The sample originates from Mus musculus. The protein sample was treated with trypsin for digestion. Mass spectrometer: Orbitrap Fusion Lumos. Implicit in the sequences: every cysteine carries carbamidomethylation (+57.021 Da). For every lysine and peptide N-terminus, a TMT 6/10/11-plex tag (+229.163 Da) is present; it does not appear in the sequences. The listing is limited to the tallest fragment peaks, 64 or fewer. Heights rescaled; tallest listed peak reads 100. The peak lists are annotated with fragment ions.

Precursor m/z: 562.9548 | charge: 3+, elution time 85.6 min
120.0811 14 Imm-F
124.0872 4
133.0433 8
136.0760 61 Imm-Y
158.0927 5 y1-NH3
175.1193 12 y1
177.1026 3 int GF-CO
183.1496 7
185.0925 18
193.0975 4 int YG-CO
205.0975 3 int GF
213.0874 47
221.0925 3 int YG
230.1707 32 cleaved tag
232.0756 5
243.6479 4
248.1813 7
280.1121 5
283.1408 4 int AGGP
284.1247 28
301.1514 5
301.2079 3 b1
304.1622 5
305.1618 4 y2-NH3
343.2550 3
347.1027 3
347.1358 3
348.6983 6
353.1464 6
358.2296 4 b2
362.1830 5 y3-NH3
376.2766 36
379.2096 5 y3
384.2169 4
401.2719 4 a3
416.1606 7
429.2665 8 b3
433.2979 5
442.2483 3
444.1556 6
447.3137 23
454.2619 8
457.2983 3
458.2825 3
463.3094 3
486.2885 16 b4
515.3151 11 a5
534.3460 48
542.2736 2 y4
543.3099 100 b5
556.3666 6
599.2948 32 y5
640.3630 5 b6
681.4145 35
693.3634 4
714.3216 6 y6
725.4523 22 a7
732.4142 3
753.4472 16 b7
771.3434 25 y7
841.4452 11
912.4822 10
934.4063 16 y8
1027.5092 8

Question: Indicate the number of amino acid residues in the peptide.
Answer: It contains 15 residues.

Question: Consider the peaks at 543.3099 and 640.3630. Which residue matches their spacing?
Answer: Here the gap is 97.0531, a match for proline (P) with its residue mass of 97.0528.

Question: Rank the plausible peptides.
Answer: AGAGGPLYGDGYGFR, confident, 99%

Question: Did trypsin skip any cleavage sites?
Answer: None.